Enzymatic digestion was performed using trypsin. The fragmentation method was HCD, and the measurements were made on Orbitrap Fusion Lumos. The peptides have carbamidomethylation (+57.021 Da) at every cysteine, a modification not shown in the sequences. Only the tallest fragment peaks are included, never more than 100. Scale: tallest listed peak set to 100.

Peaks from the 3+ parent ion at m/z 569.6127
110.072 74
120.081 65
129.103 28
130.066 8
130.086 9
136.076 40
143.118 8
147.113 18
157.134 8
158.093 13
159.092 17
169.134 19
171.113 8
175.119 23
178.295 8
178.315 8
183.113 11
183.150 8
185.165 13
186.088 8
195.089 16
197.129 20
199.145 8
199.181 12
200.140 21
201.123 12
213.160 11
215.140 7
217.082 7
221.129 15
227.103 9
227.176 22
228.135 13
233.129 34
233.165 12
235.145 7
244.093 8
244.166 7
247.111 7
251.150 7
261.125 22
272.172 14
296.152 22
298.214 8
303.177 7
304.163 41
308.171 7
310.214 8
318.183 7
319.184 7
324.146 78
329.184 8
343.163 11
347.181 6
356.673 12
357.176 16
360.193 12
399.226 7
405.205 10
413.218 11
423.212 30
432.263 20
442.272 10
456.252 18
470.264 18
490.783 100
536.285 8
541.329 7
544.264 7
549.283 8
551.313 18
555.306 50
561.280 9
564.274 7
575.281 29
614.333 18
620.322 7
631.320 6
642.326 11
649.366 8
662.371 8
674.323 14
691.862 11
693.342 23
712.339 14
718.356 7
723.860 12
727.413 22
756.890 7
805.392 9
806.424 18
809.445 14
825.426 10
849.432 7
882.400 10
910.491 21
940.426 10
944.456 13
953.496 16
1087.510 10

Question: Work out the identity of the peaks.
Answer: imm. H 110.072; imm. F 120.081; imm. Y 136.076; y1-NH3 158.093; y1 175.119; a2 233.129; b2 261.125; y2 304.163; int LHG 308.171; y6++ 356.673; b3 360.193; y7++ 413.218; y9++ 544.264; y5 575.281; y11-CH4SO++ 642.326; y11++ 674.323; y12-CH4SO++ 691.862; b12-H2O++ 693.342; y6 712.339; y12++ 723.860; y13++ 805.392; y7 825.426; b7 882.400; y9 1087.510

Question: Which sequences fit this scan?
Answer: PYVM[Oxidation]LFDLHGVDER - 99%